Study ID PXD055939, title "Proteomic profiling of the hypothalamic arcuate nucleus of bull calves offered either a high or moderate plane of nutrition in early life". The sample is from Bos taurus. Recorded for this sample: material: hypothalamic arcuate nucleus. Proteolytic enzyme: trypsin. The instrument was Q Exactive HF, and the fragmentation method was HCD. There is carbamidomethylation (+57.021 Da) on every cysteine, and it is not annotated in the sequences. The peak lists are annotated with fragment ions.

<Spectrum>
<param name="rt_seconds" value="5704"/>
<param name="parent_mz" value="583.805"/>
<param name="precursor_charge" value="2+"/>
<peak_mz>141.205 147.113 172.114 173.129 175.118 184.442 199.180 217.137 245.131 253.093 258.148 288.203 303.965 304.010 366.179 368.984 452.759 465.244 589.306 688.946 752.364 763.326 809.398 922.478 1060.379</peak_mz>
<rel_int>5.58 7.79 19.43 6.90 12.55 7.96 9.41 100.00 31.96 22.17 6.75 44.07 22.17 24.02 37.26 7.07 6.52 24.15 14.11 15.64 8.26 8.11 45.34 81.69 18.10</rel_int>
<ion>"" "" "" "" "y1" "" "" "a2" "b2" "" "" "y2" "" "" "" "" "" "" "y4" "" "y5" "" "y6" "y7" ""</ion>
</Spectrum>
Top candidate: MILGYWDIR [99%]
Calculated monoisotopic mass: 1165.5954 Da; Cleavages seen: 6 of 8; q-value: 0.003; Observed mass: 1165.595 Da; Termini: one end was not made by the enzyme; Order not shown by the fragments: M1-I2, W6-D7